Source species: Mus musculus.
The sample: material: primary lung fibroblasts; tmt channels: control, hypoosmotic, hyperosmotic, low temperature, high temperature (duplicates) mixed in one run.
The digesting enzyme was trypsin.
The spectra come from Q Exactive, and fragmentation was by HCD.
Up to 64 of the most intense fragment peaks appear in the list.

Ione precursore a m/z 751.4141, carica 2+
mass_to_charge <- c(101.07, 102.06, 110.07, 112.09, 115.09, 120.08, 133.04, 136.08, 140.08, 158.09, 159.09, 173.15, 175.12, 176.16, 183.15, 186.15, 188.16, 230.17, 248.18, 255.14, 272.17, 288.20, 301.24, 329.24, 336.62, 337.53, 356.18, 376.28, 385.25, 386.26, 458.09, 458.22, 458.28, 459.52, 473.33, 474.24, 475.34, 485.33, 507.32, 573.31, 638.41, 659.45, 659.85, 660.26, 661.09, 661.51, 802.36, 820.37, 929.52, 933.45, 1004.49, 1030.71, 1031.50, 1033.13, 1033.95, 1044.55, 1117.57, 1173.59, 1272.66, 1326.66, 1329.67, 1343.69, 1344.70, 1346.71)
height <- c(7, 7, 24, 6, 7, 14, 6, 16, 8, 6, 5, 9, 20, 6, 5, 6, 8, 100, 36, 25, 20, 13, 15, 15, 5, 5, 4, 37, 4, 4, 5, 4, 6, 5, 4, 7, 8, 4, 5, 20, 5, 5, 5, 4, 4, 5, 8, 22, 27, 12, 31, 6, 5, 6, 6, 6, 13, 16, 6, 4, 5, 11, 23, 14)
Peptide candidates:
* (+229.16)-VEDC(+57.02)SIALLPR [firm, 99%]
Modified residues: a TMT 6/10/11-plex tag on the N-terminus and carbamidomethylation on C4
Mass error: -2.4 ppm
Backbone bonds with an ion: 9 of 10
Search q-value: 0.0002
Organism: Mus musculus
Order taken from the database: C4-S5
Fragment matches: 102.06 = E immonium | 112.09 = R-NH3 immonium | 133.04 = C(cam) immonium | 158.09 = y1-NH3 | 175.12 = y1 | 230.17 = cleaved tag | 255.14 = y2-NH3 | 272.17 = y2 | 301.24 = a1 | 329.24 = b1 | 385.25 = y3 | 458.28 = b2 | 573.31 = b3 | 802.36 = b5-H2O | 820.37 = b5 | 929.52 = y8 | 933.45 = b6 | 1004.49 = b7 | 1044.55 = y9 | 1117.57 = b8 | 1173.59 = y10